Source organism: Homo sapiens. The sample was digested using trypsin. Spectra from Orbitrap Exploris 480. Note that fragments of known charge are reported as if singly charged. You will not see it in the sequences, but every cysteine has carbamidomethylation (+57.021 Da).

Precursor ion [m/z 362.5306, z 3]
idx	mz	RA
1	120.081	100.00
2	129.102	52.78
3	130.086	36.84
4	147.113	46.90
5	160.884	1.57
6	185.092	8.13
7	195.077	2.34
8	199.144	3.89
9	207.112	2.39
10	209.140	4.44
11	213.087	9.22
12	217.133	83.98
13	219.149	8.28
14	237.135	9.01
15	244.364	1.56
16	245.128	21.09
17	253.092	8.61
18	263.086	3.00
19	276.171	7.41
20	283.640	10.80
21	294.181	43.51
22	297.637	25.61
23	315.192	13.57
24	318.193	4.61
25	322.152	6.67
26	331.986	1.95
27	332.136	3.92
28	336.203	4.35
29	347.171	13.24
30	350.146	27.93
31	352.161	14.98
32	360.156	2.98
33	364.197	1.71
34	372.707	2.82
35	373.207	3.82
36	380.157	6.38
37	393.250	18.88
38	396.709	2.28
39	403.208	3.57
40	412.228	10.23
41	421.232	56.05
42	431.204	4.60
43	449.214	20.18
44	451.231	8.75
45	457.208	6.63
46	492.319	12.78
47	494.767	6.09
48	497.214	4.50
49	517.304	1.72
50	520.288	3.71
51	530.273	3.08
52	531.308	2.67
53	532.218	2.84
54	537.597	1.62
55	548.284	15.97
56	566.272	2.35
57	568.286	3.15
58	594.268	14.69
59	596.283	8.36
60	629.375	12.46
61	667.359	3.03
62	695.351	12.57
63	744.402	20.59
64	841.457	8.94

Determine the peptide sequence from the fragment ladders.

The precursor has m/z 362.5306 and charge 3+, which gives a neutral mass of 1084.570 Da.

Beginning at water plus a proton (19.018), read the y ions from the C-terminus:
y1 147.113: +128.095 = K
y2 294.181: +147.068 = F
y3 393.250: +99.069 = V
y4 492.319: +99.069 = V
y5 629.375: +137.056 = H
y6 744.402: +115.027 = D
y7 841.457: +97.055 = P
Intact peptide (MH+) less the final y ion: 244.12 = a gap (could be F + P, or L/I + M, in either order)

b series (read from the N-terminus; start 1.007, a proton):
b2 245.128: +244.121 = a gap (could be F + P, or L/I + M, in either order)
b4 457.208: +212.080 = a gap (could be D + P, in either order)
b5 594.268: +137.060 = H

Partial sequence: [244.121 Da]PDHVVFK.

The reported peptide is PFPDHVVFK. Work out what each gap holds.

244.121: PF, 244.121 by calculation
The peptide's calculated mass is 1084.571 Da.

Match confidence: near certain
Explained peaks:
* 120.08 = immonium F
* 129.10 = y1-H2O
* 130.09 = y1-NH3
* 147.11 = y1
* 185.09 = int(PD-CO)
* 199.14 = int(VV)
* 209.14 = int(HV-CO)
* 213.09 = int(PD)
* 217.13 = a2
* 237.14 = int(HV)
* 245.13 = b2
* 253.09 = int(DH)
* 276.17 = y2-H2O
* 294.18 = y2
* 297.64 = b5 2+
* 315.19 = y5 2+
* 336.20 = int(HVV)
* 347.17 = b6 2+
* 350.15 = int(PDH)
* 352.16 = int(DHV)
* 360.16 = int(FPD)
* 372.71 = y6 2+
* 393.25 = y3
* 396.71 = b7 2+
* 412.23 = y7-H2O 2+
* 421.23 = y7 2+
* 449.21 = int(PDHV)
* 451.23 = int(DHVV)
* 457.21 = b4
* 492.32 = y4
* 494.77 = y8 2+
* 497.21 = int(FPDH)
* 548.28 = int(PDHVV)
* 566.27 = a5
* 594.27 = b5
* 629.38 = y5
* 695.35 = int(PDHVVF)
* 744.40 = y6
* 841.46 = y7